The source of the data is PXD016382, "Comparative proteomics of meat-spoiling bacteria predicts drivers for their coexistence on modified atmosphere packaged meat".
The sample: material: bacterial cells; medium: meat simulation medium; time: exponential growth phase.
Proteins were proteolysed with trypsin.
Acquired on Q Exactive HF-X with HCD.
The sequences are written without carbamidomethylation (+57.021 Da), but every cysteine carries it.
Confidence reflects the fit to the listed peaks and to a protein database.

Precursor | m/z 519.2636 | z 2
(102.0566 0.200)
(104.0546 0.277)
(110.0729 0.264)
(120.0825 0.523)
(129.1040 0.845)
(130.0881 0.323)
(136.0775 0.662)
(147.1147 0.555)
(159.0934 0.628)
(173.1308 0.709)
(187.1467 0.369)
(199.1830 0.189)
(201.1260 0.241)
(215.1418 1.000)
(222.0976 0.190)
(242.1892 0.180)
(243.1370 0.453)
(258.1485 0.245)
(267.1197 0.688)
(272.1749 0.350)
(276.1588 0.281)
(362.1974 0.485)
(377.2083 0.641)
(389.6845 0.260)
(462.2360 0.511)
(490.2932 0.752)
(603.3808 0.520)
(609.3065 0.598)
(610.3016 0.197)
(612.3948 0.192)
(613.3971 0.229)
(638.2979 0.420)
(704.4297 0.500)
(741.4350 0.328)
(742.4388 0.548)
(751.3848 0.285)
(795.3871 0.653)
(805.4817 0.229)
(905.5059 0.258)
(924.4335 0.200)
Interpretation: IEWFGSNGK [99%]
Modifications: none | Chemical formula: C48H68N12O14 | Calculated mass: 1036.4978 Da | Bond coverage: 5 of 8 | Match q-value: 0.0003 | Measured neutral mass: 1036.513 Da | Order not shown by the fragments: G5-G8
Labelled peaks: 102.0566 imm. E; 120.0825 imm. F; 129.1040 y1-H2O; 130.0881 y1-NH3; 147.1147 y1; 159.0934 imm. W; 215.1418 a2; 243.1370 b2; 389.6845 y7-NH3(2+); 462.2360 y5; 609.3065 y6; 795.3871 y7; 924.4335 y8